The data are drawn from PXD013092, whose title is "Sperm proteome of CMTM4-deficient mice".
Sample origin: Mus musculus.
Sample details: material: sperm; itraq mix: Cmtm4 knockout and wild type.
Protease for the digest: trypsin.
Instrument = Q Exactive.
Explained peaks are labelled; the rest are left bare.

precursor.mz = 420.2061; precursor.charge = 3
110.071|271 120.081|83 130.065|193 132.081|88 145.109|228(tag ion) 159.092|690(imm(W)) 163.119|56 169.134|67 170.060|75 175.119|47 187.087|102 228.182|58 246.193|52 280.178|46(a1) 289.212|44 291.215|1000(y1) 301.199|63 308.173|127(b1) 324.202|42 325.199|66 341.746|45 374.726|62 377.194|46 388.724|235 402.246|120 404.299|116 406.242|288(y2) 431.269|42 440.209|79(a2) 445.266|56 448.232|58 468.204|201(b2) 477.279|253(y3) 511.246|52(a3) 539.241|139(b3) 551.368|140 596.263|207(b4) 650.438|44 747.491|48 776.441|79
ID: [iTRAQ4plex]-YC[Carbamidomethyl]AGWADK[iTRAQ4plex]
Probability correct: 90%
Chemical formula: C51[13C]6H83N13[15N]2O15S
Theoretical neutral mass: 1257.6056 Da
Mass error: -7.2 ppm
Bonds covered: 7 of 7
Source protein: Aldehyde dehydrogenase 1A1 (Aldh1a1, P24549)
Position in protein: 132-139
Taxon: Mus musculus
Residues the ladder does not order: none